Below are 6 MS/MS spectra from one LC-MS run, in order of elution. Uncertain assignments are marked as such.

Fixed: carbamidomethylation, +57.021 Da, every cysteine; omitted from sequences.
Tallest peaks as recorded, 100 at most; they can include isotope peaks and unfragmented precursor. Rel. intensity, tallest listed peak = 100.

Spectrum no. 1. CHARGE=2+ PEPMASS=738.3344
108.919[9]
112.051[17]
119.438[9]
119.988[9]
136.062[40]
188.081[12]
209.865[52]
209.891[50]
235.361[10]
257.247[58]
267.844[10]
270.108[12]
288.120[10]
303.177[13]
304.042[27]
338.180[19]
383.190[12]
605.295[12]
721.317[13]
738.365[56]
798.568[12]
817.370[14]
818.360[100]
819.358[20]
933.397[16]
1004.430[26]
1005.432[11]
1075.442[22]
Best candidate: EASLAADPSSEDQR, 0.90
Precursor error: +0.5 ppm
Explained intensity: 35%
Cleavages seen: 6 of 13
Neutral mass: 1474.654 Da
Labelled peaks: y2 = 303.177, y6 = 721.317, y7 = 818.360, y8 = 933.397, y9 = 1004.430, b3 = 288.120, b3-H2O = 270.108, b4-H2O = 383.190, y7 M+1 = 819.358, y9 M+1 = 1005.432

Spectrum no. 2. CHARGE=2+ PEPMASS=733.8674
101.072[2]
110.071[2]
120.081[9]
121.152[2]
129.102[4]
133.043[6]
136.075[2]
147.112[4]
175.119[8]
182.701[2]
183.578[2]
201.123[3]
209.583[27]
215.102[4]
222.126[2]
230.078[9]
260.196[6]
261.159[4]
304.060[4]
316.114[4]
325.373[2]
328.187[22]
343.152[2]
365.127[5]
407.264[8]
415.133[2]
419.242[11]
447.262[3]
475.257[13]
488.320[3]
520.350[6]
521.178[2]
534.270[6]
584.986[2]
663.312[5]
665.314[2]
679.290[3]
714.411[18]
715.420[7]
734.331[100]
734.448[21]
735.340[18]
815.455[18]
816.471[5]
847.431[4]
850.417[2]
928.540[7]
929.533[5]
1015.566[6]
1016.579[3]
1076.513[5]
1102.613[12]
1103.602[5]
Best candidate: FGCSSITPELISR, 0.99
Precursor error: -2.2 ppm
Explained intensity: 23%
Cleavages seen: 7 of 12
Neutral mass: 1465.720 Da
Labelled peaks: y1 = 175.119, y4 = 488.320, y6 = 714.411, y7 = 815.455, y8 = 928.540, y9 = 1015.566, y10 = 1102.613, b3 = 365.127, b5-H2O = 521.178, immonium F = 120.081, immonium C(cam) = 133.043, y6 M+1 = 715.420

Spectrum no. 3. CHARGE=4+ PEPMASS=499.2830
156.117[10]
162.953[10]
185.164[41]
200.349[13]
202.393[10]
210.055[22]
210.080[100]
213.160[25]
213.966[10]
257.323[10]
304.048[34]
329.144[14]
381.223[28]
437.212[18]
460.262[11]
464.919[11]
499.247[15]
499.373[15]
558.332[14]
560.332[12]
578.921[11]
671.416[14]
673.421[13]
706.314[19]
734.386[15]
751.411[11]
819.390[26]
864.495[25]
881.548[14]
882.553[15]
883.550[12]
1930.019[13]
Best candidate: LGHEPGDLVLVIQELPHK, 0.90
Precursor error: +1.6 ppm
Explained intensity: 23%
Cleavages seen: 6 of 17
Neutral mass: 1993.103 Da
Labelled peaks: y3 = 381.223, y6 = 751.411, y7 = 864.495, b4 = 437.212, b7 = 706.314, b8 = 819.390, y6-NH3 = 734.386
Probably mixed in: AVAEQIPLLVQGVR/3 at m/z 498.30, with b5 = 499.247, y5 = 558.332, y6 = 671.416, y8 = 881.548

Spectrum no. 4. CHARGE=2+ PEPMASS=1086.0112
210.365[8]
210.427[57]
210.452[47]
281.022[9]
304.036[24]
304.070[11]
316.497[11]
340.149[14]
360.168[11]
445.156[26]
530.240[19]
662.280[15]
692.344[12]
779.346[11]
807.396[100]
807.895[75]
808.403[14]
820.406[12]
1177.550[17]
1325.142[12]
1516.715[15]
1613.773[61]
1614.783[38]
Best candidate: AEEDLPPLEEVEGAVEETSK, 0.90
Precursor error: -4.0 ppm
Explained intensity: 60%
Cleavages seen: 6 of 19
Neutral mass: 2170.008 Da
Labelled peaks: y6 = 692.344, y8 = 820.406, y11 = 1177.550, y14 = 1516.715, y15 = 1613.773, y15++ = 807.396, b4 = 445.156, y15++ M+1 = 807.895, y15++ M+2 = 808.403, y15 M+1 = 1614.783

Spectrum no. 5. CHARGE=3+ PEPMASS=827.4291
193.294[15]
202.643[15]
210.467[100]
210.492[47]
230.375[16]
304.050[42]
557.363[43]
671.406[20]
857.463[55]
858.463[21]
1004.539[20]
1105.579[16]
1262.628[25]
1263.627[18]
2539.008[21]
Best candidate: FNGFEVVLQAIEEFGENPTVIK, 0.90
Precursor error: +0.8 ppm
Explained intensity: 46%
Cleavages seen: 6 of 21
Neutral mass: 2479.265 Da
Labelled peaks: y5 = 557.363, y6 = 671.406, y8 = 857.463, y9 = 1004.539, y11 = 1262.628, b10 = 1105.579, y8 M+1 = 858.463, y11 M+1 = 1263.627

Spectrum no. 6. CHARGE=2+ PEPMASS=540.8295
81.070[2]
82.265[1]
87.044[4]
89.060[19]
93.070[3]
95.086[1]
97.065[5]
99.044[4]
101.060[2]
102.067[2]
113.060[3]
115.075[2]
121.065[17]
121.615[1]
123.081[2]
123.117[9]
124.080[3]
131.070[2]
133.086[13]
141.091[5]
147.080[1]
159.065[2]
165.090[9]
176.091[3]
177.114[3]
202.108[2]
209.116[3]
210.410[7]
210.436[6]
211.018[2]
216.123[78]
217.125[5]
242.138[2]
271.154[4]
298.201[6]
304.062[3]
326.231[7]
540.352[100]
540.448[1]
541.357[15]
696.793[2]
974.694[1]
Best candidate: RNSVPLLPGK, 0.60; anything else, 0.40
Neutral mass: 1079.644 Da
Labelled peaks: b2 = 271.154

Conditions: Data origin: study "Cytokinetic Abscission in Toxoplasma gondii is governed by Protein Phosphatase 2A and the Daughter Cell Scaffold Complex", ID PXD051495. Sample species: Toxoplasma gondii. The study characterizes a predicted protein phosphatase 2A complex (PP2A-2) and Daughter Cell Scaffold proteins needed for cytokinetic abscission in Toxoplasma gondii tachyzoites. Co-immunoprecipitation of epitope-tagged PP2A-A2 (myc) and PP2A-C2 (Ty) from conditional knockdown strains, with the parental DiCre strain as control, was analysed by mass spectrometry to find interacting partners, in one biological replicate; the soluble input fraction was also analysed. Proteolysis: trypsin. The mass spectrometer used for acquisition was Q Exactive HF.